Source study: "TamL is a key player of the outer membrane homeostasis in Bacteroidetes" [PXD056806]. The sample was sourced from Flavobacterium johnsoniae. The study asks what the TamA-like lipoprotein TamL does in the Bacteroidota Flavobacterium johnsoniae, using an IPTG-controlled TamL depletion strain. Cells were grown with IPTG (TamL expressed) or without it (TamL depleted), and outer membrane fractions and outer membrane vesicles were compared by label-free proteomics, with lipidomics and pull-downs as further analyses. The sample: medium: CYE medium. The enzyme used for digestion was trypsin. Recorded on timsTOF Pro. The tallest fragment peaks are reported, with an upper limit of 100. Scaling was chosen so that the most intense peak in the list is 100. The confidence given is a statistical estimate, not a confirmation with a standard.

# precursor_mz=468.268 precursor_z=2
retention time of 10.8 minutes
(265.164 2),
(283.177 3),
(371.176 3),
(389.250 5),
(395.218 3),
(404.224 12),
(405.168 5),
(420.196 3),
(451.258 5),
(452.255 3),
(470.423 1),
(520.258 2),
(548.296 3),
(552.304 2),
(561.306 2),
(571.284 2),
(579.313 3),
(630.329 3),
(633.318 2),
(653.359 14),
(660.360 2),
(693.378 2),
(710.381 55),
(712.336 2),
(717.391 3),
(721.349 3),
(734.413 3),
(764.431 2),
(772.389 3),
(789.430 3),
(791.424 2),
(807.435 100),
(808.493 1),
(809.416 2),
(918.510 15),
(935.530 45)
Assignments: 265.164: b3-H2O, 283.177: b3, 389.250: y3, 395.218: y7-H2O 2+, 404.224: y7 2+, 630.329: b6-H2O, 633.318: internal PGTYTI, 653.359: y5, 710.381: y6, 789.430: y7-H2O, 807.435: y7, 935.530: p
Candidates, best first:
- KPGTYTIR | high, 99%
Formula: C42H70N12O12
Share of listed intensity explained: 77%
Protein: Iron complex outermembrane recepter protein (SAMN05444388_11291, A0A1M5TY00)
Position in protein: 69-76
Taxon: Flavobacterium johnsoniae
Measured neutral mass: 934.521 Da
Cleavage: one end was not made by the enzyme